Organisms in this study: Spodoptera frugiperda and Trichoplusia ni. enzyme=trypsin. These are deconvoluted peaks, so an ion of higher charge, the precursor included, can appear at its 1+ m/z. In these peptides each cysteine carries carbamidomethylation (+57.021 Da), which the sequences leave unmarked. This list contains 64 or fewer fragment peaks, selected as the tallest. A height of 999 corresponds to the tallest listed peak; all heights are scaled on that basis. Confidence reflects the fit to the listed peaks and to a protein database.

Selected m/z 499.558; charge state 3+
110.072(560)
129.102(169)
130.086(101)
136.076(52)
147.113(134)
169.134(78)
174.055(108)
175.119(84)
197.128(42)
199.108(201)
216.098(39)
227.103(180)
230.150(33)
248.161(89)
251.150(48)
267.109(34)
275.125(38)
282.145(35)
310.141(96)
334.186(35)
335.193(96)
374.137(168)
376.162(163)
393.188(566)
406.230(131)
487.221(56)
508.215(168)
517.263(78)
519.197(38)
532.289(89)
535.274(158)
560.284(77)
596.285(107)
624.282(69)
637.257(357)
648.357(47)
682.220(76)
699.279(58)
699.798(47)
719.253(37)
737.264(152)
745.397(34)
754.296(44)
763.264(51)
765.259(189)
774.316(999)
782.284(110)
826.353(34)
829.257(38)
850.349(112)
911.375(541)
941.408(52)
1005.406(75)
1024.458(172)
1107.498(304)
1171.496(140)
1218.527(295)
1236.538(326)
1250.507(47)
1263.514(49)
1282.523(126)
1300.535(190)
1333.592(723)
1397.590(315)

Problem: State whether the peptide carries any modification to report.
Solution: Yes; oxidation on M4 and dioxidation on W10.

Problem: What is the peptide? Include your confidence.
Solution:
  VPEM(ox)LHHEDW(diox)R - probable

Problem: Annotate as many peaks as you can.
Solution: 175.12 y1 | 393.19 y2 | 508.22 y3 | 637.26 y4 | 774.32 y5 | 911.38 y6 | 1024.46 y7 | 1171.50 y8 | 1300.54 y9 | 1397.59 y10 | 197.13 b2 | 376.16 y2-17 | 1107.50 y8-64 | 1236.54 y9-64 | 1282.52 y9-18 | 1333.59 y10-64 | 169.13 a2 | 199.11 PE-28 internal | 227.10 PE internal | 251.15 LH internal | 267.11 HE internal | 275.13 HH internal | 374.14 PEM(ox) internal | 487.22 PEM(ox)L internal | 519.20 HHED internal | 624.28 PEM(ox)LH internal | 110.07 immonium H

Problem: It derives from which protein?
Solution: Importin-5 (LOC118262844, A0A2H1V8C6, Spodoptera frugiperda), residues 373 to 383.

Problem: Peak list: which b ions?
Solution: b2.

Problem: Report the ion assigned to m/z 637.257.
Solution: m/z 637.257, ion y4, the last 4 residues (EDWR), charge 1+.